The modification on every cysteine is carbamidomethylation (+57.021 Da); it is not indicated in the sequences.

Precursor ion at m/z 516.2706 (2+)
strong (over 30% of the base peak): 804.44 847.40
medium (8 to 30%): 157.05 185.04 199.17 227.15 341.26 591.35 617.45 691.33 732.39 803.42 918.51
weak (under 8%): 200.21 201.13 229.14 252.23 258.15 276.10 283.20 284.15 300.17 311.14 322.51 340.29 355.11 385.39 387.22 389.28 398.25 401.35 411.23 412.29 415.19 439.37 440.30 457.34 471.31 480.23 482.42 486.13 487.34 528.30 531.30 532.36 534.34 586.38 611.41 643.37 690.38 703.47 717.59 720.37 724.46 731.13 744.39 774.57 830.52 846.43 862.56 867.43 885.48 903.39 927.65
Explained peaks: {"y2 +EK": 276.10, "y3 +L": 389.28, "y5 +ID": 617.45, "y6 +D": 732.39, "y7 +D": 847.40, "y8 +A": 918.51, "b2 +LA": 185.04, "b3 +D": 300.17, "b4 +D": 415.19, "b5 +I": 528.30, "b6 +D": 643.37, "b8 +LE": 885.48, "y4-NH3": 487.34, "a2": 157.05}
ID: LADDIDLEK
Confidence in the match: very strong, 99%
Mods: none
Error: +8.1 ppm
Cleavages seen: 8 of 8
Neutral mass: 1030.527 Da
Stretches of unproven order: none

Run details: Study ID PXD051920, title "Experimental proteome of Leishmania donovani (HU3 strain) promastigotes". Organism(s): Leishmania donovani. The sample: strain: HU3; material: promastigote cells; time: mid-logarithmic growth phase; medium: RPMI with 10% fetal bovine serum and hemin. Peptides were produced with trypsin as the protease. Measurements were performed with LTQ Orbitrap Velos as the instrument. MS2 resolution: low (0.5 m/z tolerance).